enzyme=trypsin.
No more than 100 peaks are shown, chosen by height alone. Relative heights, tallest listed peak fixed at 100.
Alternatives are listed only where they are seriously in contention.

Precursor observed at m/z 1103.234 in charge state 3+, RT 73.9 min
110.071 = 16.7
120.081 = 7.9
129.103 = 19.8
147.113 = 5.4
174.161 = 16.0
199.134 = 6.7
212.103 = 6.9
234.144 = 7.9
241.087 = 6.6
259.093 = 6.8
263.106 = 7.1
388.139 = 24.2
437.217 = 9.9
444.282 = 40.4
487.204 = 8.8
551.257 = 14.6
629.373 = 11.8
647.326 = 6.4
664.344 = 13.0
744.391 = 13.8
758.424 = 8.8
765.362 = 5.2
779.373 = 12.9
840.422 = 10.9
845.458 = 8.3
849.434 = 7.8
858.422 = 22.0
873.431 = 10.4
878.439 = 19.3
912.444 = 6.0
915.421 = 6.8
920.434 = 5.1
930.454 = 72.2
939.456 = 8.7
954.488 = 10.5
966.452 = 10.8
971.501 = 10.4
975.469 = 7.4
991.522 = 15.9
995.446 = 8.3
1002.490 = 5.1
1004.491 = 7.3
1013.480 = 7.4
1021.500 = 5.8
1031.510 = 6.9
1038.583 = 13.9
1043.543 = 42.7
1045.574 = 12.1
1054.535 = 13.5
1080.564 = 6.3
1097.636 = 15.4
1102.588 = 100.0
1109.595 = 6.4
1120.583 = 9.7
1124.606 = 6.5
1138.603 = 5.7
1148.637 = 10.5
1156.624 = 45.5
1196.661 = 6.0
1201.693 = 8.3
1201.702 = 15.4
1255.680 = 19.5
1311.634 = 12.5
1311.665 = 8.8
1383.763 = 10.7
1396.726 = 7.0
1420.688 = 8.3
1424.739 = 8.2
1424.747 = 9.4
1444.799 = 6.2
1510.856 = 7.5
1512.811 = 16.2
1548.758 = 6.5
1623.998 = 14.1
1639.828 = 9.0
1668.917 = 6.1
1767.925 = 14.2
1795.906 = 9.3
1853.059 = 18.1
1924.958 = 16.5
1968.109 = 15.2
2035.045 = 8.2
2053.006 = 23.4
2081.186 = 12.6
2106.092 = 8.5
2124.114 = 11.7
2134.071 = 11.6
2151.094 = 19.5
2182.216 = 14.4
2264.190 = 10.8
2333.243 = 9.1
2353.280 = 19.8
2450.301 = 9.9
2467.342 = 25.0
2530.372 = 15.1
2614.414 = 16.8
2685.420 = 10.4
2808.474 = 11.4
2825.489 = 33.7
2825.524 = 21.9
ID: (ac)-SEEVKKDPVEQISQGVEQVILGEDGQPLSK 99%
Modifications: acetylation on the N-terminus | Chemical formula: C142H235N37O53 | Calculated mass: 3306.6831 Da | Measured neutral mass: 3306.680 Da | Stretches of unproven order: S1-E2, K5-D7, P8-V9, E10-Q11, S13-Q14, G15-V16, G25-Q26, P27-L28
Ions assigned: y1-H2O 129.103, y1 147.113, y2 234.144, b2-H2O 241.087, b2 259.093, b3 388.139, y8^2+ 437.217, y4 444.282, b4 487.204, y6 629.373, b11-H2O^2+ 647.326, y7 744.391, b7-H2O 840.422, b7 858.422, y8 873.431, y9-H2O 912.444, y9 930.454, y10 1043.543, b9 1054.535, y11-H2O 1138.603, y11 1156.624, y12 1255.680, b11 1311.634, y13 1383.763, a12 1396.726, b12 1424.739, y14 1512.811, b14 1639.828, y16 1668.917, a16 1767.925, b16 1795.906, b17 1924.958, b18 2053.006, b19-H2O 2134.071, y23 2450.301